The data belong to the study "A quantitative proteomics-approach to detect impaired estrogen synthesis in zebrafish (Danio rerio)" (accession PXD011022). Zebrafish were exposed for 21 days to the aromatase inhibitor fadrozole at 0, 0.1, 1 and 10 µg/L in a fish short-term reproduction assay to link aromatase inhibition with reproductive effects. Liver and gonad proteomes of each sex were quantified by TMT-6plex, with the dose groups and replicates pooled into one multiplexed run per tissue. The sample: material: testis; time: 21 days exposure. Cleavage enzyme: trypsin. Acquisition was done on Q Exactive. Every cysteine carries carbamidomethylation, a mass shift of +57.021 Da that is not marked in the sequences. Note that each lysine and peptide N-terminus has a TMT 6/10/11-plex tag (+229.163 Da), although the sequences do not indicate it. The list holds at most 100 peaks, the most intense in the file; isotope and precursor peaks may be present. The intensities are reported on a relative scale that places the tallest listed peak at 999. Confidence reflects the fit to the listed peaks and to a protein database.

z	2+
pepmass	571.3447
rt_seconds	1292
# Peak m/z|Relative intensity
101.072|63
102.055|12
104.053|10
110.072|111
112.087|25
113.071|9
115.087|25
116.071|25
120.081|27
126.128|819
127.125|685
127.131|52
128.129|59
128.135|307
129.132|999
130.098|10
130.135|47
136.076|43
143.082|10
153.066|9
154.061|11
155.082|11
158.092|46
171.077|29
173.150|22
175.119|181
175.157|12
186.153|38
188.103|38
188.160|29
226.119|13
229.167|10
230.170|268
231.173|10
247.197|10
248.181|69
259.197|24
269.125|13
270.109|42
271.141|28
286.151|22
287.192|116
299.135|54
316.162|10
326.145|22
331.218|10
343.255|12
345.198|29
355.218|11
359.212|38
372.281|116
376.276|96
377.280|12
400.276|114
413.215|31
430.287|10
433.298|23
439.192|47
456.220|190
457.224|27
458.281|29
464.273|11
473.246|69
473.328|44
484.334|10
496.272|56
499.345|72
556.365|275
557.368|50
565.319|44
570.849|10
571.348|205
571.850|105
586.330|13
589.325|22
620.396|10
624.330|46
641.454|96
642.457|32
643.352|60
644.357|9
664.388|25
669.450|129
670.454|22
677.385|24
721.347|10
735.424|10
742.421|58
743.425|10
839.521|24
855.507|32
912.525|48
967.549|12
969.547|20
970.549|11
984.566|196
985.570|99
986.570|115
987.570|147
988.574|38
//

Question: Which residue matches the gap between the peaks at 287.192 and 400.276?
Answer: A gap of 113.084 fits leucine or isoleucine (L/I), residue mass 113.084.

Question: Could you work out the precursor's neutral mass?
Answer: 1140.675 Da, which is the difference m/z − 1.00728 multiplied by 2.

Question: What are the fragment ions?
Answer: [(175.119, "y1 +R"), (742.421, "y8"), (855.507, "y9 +L"), (287.192, "b1 +G"), (400.276, "b2 +L"), (839.521, "b7"), (158.092, "y1-NH3"), (286.151, "y3-NH3"), (259.197, "a1"), (372.281, "a2"), (571.348, "precursor^2"), (112.087, "imm R-NH3"), (230.170, "cleaved tag"), (126.128, "reporter"), (127.125, "reporter"), (127.131, "reporter"), (128.129, "reporter"), (128.135, "reporter"), (129.132, "reporter"), (130.135, "reporter"), (231.173, "cleaved tag+i"), (571.850, "precursor^2+i"), (743.425, "y8+i")]

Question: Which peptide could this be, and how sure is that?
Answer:
  GLLSPAAGAR | firm, 98%

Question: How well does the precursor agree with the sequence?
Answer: The m/z calculates to 571.3482, so the error is -6.1 ppm.

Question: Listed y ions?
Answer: y1, y8 and y9.